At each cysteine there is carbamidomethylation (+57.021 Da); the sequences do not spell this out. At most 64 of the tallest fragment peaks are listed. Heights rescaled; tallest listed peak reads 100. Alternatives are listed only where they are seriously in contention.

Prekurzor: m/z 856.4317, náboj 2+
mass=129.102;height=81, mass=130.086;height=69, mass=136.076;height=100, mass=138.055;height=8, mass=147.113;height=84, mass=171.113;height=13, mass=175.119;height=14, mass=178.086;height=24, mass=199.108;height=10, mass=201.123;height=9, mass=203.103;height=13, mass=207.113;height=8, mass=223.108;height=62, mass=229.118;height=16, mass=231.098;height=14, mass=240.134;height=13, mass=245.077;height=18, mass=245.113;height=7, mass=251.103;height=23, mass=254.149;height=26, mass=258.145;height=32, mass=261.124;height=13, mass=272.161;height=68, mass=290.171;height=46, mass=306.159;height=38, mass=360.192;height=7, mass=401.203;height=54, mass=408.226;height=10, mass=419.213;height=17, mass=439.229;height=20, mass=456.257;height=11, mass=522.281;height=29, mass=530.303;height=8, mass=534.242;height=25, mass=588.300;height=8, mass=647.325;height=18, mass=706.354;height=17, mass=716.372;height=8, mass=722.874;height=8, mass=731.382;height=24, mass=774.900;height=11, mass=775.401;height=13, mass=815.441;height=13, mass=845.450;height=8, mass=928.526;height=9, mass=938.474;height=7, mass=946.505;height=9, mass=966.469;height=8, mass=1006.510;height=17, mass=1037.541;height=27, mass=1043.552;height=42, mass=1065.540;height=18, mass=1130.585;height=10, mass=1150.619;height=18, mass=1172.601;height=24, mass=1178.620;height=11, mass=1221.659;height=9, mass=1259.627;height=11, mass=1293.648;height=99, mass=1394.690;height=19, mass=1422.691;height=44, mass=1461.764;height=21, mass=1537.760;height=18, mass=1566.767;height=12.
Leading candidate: YSPTTRPYVLDEE[Methyl]K
Probability correct: 0.90
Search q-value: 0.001; From protein: Oligopeptide/dipeptide ABC transporter, periplasmic peptide-binding protein, putative (TDE_0985, Q73P15); Protein's organism: Treponema denticola; Neutral mass: 1710.849 Da
Matched peaks: 147.11 [y1], 290.17 [y2], 419.21 [y3], 534.24 [y4], 647.33 [y5], 1006.51 [y8], 1461.76 [y12], 731.38 [y12 2+], 774.90 [y13 2+], 251.10 [b2], 706.35 [b6], 966.47 [b8], 1065.54 [b9], 1178.62 [b10], 1293.65 [b11], 1422.69 [b12], 129.10 [y1-H2O], 130.09 [y1-NH3], 272.16 [y2-H2O], 401.20 [y3-H2O], 722.87 [y12-NH3 2+], 223.11 [a2], 938.47 [a8], 1037.54 [a9], 1150.62 [a10], 1394.69 [a12], 171.11 [int. PT-CO], 199.11 [int. PT], 201.12 [int. LD-CO], 203.10 [int. TT], 229.12 [int. LD], 245.08 [int. DE], 261.12 [int. PY], 360.19 [int. PYV], 456.26 [int. PTTR], 588.30 [int. PYVLD], 716.37 [int. PTTRPY], 136.08 [immonium Y], 775.40 [y13 2+ 13C]

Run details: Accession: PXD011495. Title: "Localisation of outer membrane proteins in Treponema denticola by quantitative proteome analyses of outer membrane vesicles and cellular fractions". Sample species: Treponema denticola ATCC 35405. Sample conditions: strain: ATCC 35405. Protease: trypsin. Source instrument: Q Exactive.